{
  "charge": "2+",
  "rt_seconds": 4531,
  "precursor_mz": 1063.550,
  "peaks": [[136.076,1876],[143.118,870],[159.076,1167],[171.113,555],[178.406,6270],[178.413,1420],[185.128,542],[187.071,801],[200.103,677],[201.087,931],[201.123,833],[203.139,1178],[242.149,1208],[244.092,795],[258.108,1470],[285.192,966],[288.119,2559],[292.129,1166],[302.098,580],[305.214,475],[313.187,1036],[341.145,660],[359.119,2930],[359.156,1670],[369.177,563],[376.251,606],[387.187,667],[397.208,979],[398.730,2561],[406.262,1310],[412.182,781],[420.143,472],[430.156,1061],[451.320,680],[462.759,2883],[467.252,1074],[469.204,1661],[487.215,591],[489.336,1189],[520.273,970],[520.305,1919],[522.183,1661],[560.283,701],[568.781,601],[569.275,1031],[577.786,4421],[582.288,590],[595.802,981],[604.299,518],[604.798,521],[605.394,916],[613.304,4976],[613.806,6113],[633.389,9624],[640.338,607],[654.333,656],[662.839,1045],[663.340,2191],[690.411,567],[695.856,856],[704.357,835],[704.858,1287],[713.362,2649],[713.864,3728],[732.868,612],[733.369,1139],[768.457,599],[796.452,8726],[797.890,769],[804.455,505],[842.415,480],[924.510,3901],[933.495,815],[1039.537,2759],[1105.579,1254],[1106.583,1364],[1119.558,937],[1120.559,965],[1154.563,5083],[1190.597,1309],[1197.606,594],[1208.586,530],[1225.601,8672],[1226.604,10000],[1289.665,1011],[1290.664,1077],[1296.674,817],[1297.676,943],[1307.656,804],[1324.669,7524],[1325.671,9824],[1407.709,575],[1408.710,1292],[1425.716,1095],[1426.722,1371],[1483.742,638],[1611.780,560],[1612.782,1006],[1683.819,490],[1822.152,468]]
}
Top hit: (+304.21)-TNLYQDDAVTGEAAGLAL, probability 0.99
Mods: a TMTpro tag on the N-terminus
Bonds covered: 12 of 17
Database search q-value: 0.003
Protein: 26S proteasome non-ATPase regulatory subunit 1 (PSMD1, Q99460)
Residues: 499-516
Protein's organism: Homo sapiens
Cleavage: one end was not made by the enzyme
Order not fixed by the main ion series: G11-E12, A13-L16, A17-L18
Assigned peaks: Imm-Y 136.076 | y(2)-18 185.128 | internal AAG 200.103 | y(2) 203.139 | internal AGL 242.149 | internal GEA 258.108 | internal TGE 288.119 | internal DDA 302.098 | intact tag 305.214 | internal AAGL 313.187 | internal QDD 359.119 | internal TGEA 359.156 | internal DAVT 387.187 | b(1) 406.262 | internal QDDA 430.156 | b(2) 520.305 | internal YQDD 522.183 | a(3) 605.394 | b(3) 633.389 | a(4) 768.457 | b(4) 796.452 | b(5) 924.510 | b(6) 1039.537 | b(7) 1154.563 | a(8) 1197.606 | b(8) 1225.601 | b(8) 13C 1226.604 | a(9) 1296.674 | a(9) 13C 1297.676 | b(9) 1324.669 | b(9) 13C 1325.671 | b(10)-18 1407.709 | b(10) 1425.716 | b(10) 13C 1426.722 | b(12) 1611.780 | b(12) 13C 1612.782

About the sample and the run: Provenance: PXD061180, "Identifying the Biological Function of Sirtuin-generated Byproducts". Source species: Homo sapiens. Sample details: strain: HCT116; material: cell lysate; extract: soluble fraction after 48-58 °C heat gradient; multiplexed treatments: water control, O-acetyl-ADP-ribose, ADP-ribose, nicotinamide, NAD, AMP (1 mM each). Peptides were generated by digestion with trypsin. Spectra were acquired by HCD fragmentation; the instrument was Orbitrap Fusion Lumos.